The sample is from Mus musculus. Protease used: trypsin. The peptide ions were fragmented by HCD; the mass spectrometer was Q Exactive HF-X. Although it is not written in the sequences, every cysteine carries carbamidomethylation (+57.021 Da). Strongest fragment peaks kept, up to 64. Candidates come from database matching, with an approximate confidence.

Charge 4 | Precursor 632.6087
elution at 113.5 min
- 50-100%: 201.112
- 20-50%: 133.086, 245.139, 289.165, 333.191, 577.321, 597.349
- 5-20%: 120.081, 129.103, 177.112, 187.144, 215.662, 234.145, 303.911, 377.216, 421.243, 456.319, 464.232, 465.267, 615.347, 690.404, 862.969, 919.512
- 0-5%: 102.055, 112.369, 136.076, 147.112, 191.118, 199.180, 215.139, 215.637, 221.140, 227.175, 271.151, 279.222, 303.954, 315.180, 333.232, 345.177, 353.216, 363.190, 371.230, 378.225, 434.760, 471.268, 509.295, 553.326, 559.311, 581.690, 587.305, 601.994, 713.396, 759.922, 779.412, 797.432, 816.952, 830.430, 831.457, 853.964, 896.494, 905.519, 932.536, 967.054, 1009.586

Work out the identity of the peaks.
147.112 = y_1, 234.145 = y_2, 363.190 = y_3, 464.232 = y_4, 577.321 = y_5, 289.165 = y_5²⁺, 690.404 = y_6, 932.536 = y_8, 759.922 = y_13²⁺, 456.319 = b_4, 797.432 = b_7, 896.494 = b_8, 1009.586 = b_9, 862.969 = b_15²⁺, 919.512 = b_16²⁺, 129.103 = y_1-H2O, 345.177 = y_3-H2O, 559.311 = y_5-H2O, 853.964 = b_15-H2O²⁺, 967.054 = b_17-H2O²⁺, 102.055 = imm. E

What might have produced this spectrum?
LKTLPDEVLTKEVEELILTESK, secure

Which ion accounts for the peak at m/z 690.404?
That peak, m/z 690.404, is y_6: the last 6 residues (ILTESK), charge 1+.

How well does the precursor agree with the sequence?
Expected m/z 632.6084; deviation +0.5 ppm.

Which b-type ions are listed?
b4, b7, b8, b9, b15 and b16.

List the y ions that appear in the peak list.
y1, y2, y3, y4, y5, y6, y8 and y13.